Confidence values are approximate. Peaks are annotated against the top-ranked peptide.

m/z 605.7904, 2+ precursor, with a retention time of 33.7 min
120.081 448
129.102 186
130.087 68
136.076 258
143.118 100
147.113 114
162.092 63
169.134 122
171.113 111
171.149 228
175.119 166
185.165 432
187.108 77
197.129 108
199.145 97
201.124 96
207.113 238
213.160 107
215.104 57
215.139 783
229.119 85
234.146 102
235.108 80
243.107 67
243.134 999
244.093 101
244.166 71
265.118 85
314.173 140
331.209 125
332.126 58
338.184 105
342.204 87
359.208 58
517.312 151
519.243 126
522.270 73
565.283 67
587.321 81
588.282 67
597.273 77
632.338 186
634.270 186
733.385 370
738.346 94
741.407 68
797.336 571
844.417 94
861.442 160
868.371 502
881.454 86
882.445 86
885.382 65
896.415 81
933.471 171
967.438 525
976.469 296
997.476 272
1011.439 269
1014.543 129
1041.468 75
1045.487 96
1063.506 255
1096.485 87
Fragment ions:
mz,ion
175.119,y1
331.209,y3
517.312,y5
632.338,y6
733.385,y7
861.442,y8
976.469,y9
1063.506,y10
235.108,b2
844.417,y8-NH3
1045.487,y10-H2O
332.126,b3-H2O
207.113,a2
597.273,prec-NH3++
120.081,imm. F
Top hit: FSDQTDSVGVR, probability 0.99
Mods: none
Chemical formula: C50H79N15O20
Matched intensity: 25%
Cleavages seen: 8 of 10
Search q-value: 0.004
Measured neutral mass: 1209.566 Da
Order not shown by the fragments: S7-V8, G9-V10

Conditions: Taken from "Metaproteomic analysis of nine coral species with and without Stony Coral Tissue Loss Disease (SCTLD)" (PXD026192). Conditions of this sample: organism: Diploria labyrinthiformis; material: coral nubbin (tissue with skeleton). Protein cleavage by trypsin. What were the spectra measured on? Orbitrap Fusion Lumos.